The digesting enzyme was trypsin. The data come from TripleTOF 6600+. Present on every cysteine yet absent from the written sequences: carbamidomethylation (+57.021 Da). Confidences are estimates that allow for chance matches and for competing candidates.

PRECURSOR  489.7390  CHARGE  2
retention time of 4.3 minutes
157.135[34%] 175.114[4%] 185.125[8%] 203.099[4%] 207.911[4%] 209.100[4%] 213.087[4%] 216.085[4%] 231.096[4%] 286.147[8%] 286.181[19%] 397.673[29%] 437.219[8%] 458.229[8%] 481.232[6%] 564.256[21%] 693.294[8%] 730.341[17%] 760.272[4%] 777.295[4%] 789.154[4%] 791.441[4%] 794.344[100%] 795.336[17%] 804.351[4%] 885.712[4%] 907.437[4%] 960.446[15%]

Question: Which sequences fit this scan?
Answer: AITEM[Oxidation]NQR 95%

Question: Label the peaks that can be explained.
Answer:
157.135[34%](a2) 175.114[4%](unknown) 185.125[8%](b2) 203.099[4%](unknown) 207.911[4%](unknown) 209.100[4%](unknown) 213.087[4%](int(TE-H2O)) 216.085[4%](unknown) 231.096[4%](int(TE)) 286.147[8%](y2-NH3) 286.181[19%](b3) 397.673[29%](y6++) 437.219[8%](unknown) 458.229[8%](unknown) 481.232[6%](p-NH3++) 564.256[21%](y4) 693.294[8%](y5) 730.341[17%](y6-CH4SO) 760.272[4%](unknown) 777.295[4%](unknown) 789.154[4%](unknown) 791.441[4%](unknown) 794.344[100%](y6) 795.336[17%](unknown) 804.351[4%](b7) 885.712[4%](unknown) 907.437[4%](y7) 960.446[15%](unknown)

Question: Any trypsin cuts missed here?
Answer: Zero missed sites.

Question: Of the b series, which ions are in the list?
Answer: b2, b3 and b7.